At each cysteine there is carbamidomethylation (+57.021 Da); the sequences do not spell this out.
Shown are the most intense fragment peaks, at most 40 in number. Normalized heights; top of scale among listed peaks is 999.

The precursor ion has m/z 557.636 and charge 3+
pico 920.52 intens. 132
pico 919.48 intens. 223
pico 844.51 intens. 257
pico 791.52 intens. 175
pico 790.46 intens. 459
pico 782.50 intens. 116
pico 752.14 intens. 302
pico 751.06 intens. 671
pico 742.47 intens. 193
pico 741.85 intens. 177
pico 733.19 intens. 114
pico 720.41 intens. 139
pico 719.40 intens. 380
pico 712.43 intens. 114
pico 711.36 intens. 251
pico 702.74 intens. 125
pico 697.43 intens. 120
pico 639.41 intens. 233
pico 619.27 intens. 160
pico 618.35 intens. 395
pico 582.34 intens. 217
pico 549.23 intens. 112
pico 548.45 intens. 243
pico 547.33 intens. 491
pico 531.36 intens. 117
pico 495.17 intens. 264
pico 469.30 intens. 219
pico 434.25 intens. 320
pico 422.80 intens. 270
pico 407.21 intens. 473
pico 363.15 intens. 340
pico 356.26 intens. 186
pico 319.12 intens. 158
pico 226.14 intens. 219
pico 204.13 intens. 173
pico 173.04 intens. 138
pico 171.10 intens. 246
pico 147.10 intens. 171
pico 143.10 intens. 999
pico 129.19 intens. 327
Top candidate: GLPKDQLEATALASEK
Confidence: 99%
Runners-up: nothing close
Modifications: none
Share of listed intensity explained: 58%
Backbone bonds with an ion: 11 of 15
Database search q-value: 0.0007
Order not fixed by the main ion series: G1-L2, K4-Q6, S14-E15
Peak identities:
129.19  y1-H2O
143.10  a2
147.10  y1
171.10  b2
363.15  y3
434.25  y4
547.33  y5
618.35  y6
639.41  b6
702.74  y13++
719.40  y7
720.41  y7 isotope
741.85  y14-H2O++
751.06  y14++
790.46  y8
791.52  y8 isotope
919.48  y9
920.52  y9 isotope

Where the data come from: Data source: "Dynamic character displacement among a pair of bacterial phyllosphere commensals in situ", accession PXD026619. The study covers Rhizobium sp. Leaf68 and Sphingomonas sp. Leaf257. Proteins were digested with trypsin. The spectra come from Orbitrap Fusion, and fragmentation was by HCD. MS2 resolution: low (0.5 m/z tolerance).